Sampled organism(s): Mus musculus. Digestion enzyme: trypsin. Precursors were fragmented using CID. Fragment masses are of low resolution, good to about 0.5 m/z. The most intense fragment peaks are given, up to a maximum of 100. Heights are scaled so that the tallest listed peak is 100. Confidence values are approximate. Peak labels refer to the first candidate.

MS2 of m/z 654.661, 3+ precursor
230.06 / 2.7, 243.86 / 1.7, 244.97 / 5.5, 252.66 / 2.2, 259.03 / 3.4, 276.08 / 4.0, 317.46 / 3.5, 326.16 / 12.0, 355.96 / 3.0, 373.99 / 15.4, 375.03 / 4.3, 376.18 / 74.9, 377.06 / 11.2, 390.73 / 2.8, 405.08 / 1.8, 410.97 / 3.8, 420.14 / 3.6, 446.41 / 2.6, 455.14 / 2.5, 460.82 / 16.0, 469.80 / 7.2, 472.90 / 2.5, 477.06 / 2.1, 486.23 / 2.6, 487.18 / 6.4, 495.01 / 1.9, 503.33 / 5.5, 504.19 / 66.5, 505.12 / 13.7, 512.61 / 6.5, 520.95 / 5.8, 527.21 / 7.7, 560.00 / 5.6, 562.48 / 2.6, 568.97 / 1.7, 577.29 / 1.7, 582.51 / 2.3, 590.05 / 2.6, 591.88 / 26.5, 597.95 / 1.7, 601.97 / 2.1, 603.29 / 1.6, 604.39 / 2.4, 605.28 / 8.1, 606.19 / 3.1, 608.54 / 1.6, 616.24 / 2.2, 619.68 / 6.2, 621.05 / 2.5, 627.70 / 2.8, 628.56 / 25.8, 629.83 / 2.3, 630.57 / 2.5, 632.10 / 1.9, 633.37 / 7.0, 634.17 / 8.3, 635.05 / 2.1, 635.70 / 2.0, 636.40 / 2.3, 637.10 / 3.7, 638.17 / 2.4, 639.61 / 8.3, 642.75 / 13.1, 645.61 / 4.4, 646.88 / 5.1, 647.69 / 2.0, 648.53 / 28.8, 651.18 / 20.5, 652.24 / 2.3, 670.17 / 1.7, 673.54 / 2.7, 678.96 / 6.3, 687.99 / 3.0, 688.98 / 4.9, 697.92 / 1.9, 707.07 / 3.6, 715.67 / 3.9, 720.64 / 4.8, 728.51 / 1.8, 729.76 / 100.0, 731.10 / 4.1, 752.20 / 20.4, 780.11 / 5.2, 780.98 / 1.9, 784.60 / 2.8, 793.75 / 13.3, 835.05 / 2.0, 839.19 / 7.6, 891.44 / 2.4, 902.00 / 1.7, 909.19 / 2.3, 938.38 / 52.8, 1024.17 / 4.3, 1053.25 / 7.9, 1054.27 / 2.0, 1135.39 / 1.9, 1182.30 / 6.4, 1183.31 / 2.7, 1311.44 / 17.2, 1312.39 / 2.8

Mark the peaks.
  376.18 y(1) +K[+229.1629]
  504.19 y(2) +Q
  651.18 y(3) +F
  326.16 y(3)++
  512.61 y(6)++ +DEE
  477.06 b(2) +[+229.1629]-SC[+57.0215]
  605.28 b(3) +Q
  752.20 b(4) +F
  839.19 b(5) +S
  938.38 b(6) +V
  1053.25 b(7) +D
  1182.30 b(8) +E
  591.88 b(8)++
  1311.44 b(9) +E
  729.76 b(10)++ +F
  793.75 b(11)++ +Q
  486.23 y(2)-H2O
  634.17 y(3)-NH3
  460.82 b(6)-H2O++
  648.53 prec-H2O+++
  377.06 y(1) 13C
  505.12 y(2) 13C
  606.19 b(3) 13C
  635.05 y(3)-NH3 13C
  652.24 y(3) 13C
  1054.27 b(7) 13C
  1183.31 b(8) 13C
  1312.39 b(9) 13C

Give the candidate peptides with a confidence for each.
[+229.1629]-SC[+57.0215]QFSVDEEFQK[+229.1629]
Confidence: secure

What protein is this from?
General transcription factor IIE subunit 2 (Gtf2e2, Q9D902), residues 208 to 219.

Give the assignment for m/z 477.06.
At m/z 477.06: b(2), corresponding to the first 2 residues (SC), charge 1+.

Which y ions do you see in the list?
y1, y2, y3 and y6.

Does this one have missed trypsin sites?
It has none.